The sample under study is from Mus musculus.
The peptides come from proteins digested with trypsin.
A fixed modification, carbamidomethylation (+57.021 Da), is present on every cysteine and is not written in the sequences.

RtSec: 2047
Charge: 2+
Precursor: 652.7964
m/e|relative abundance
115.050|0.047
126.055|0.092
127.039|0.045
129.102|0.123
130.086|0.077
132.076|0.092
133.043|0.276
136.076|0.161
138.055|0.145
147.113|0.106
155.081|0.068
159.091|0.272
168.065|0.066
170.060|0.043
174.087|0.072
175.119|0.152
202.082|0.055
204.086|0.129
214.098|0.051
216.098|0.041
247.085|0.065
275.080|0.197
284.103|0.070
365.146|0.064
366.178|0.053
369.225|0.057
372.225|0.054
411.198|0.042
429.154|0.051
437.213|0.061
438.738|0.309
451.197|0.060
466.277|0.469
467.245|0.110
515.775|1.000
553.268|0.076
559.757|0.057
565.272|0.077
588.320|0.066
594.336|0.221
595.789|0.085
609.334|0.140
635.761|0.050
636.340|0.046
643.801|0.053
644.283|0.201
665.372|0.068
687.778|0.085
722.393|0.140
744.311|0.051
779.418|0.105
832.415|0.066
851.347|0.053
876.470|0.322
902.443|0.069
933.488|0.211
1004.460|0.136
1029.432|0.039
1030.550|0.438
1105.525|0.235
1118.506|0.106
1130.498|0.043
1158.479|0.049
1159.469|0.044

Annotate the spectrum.
ion	m/z
y1	147.113
y7	832.415
y9	1004.460
y10	1118.506
y10^2+	559.757
b6	744.311
b9	1029.432
b10	1158.479
y1-H2O	129.102
y1-NH3	130.086
b2-NH3	284.103
p-NH3^2+	644.283
imm. W	159.091

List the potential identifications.
WNGDDREGVEK
Certainty: 99%
Apparently also in the isolation window: GGCPGPGGAGAPPPR (2+), giving b2 115.050, y1 175.119, b3 275.080, y3 369.225, b5 429.154, y4 466.277, y6 594.336, y7 665.372, y8 722.393, y9 779.418, y10 876.470, y11 933.488, b14 1130.498